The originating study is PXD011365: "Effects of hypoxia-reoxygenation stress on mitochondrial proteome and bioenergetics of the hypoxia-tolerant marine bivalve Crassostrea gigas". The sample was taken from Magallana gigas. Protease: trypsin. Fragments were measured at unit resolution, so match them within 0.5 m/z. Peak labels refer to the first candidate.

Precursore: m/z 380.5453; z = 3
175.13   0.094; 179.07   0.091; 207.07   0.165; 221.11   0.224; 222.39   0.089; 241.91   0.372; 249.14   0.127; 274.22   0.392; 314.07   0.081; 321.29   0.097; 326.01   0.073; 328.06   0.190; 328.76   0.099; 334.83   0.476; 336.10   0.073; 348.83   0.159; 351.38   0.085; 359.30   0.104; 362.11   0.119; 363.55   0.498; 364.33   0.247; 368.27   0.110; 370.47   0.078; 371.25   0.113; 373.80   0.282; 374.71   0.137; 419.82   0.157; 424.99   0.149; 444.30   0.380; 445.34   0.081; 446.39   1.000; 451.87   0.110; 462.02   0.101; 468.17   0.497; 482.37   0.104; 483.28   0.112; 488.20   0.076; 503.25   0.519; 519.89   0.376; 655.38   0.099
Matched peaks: 175.13 -> y_1 | 274.22 -> y_2 | 444.30 -> y_4 | 446.39 -> y_8++ | 519.89 -> y_9++ | 249.14 -> b_2 | 348.83 -> b_6++ | 483.28 -> b_9++ | 359.30 -> b_3-H2O | 221.11 -> a_2 | 445.34 -> y_4 isotope
Call: TFKDGFGIVR, 99%
Modifications: none
Chemical formula: C53H82N14O14
Matched intensity: 37%
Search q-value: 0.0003
Protein: Major vault protein (CGI_10024475, K1QQR1)
Position in protein: 236-245
Order not shown by the fragments: K3-F6, G7-I8